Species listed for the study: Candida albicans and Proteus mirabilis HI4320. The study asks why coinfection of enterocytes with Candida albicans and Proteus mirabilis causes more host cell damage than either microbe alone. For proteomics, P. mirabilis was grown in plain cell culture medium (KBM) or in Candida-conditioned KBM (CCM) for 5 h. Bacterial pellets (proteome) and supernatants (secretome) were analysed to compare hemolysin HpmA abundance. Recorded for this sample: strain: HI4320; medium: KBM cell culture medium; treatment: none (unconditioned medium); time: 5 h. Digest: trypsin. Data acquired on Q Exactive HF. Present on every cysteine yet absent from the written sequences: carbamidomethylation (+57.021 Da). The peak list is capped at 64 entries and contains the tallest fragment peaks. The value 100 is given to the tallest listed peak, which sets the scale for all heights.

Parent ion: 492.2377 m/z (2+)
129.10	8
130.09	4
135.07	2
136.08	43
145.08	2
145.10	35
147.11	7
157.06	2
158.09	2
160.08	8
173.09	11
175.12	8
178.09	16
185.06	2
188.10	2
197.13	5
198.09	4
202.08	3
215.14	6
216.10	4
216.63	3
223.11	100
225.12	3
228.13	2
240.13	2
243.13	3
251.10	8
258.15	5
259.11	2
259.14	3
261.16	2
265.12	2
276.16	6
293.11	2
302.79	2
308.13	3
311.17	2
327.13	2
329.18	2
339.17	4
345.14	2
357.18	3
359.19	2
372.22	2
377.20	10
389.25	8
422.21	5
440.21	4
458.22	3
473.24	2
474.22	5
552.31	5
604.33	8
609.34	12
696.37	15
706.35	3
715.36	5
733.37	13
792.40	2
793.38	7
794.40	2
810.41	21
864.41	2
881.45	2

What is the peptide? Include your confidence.
SYEINTEK
Conf.: 99%

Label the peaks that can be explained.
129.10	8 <y(1)-H2O>
130.09	4 <y(1)-NH3>
135.07	2 <unassigned>
136.08	43 <immonium Y>
145.08	2 <unassigned>
145.10	35 <unassigned>
147.11	7 <y(1)>
157.06	2 <unassigned>
158.09	2 <unassigned>
160.08	8 <unassigned>
173.09	11 <unassigned>
175.12	8 <unassigned>
178.09	16 <unassigned>
185.06	2 <unassigned>
188.10	2 <internal NT-CO>
197.13	5 <unassigned>
198.09	4 <internal NT-H2O>
202.08	3 <unassigned>
215.14	6 <internal EI-CO>
216.10	4 <internal NT>
216.63	3 <unassigned>
223.11	100 <a(2)>
225.12	3 <internal EI-H2O>
228.13	2 <internal IN>
240.13	2 <unassigned>
243.13	3 <internal EI>
251.10	8 <b(2)>
258.15	5 <y(2)-H2O>
259.11	2 <unassigned>
259.14	3 <unassigned>
261.16	2 <unassigned>
265.12	2 <internal YE-CO>
276.16	6 <unassigned>
293.11	2 <internal YE>
302.79	2 <unassigned>
308.13	3 <unassigned>
311.17	2 <internal INT-H2O>
327.13	2 <internal NTE-H2O>
329.18	2 <internal INT>
339.17	4 <internal EIN-H2O>
345.14	2 <internal NTE>
357.18	3 <internal EIN>
359.19	2 <y(3)-H2O>
372.22	2 <unassigned>
377.20	10 <y(3)>
389.25	8 <unassigned>
422.21	5 <unassigned>
440.21	4 <unassigned>
458.22	3 <internal EINT>
473.24	2 <y(4)-H2O>
474.22	5 <y(4)-NH3>
552.31	5 <unassigned>
604.33	8 <y(5)>
609.34	12 <unassigned>
696.37	15 <unassigned>
706.35	3 <unassigned>
715.36	5 <y(6)-H2O>
733.37	13 <y(6)>
792.40	2 <unassigned>
793.38	7 <unassigned>
794.40	2 <unassigned>
810.41	21 <unassigned>
864.41	2 <unassigned>
881.45	2 <unassigned>

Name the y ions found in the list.
y1, y3, y5 and y6.

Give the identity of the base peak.
m/z 223.11 represents a(2), namely the first 2 residues (SY), charge 1+, minus CO.

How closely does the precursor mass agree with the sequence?
Error +0.1 ppm vs. calculated m/z 492.2376.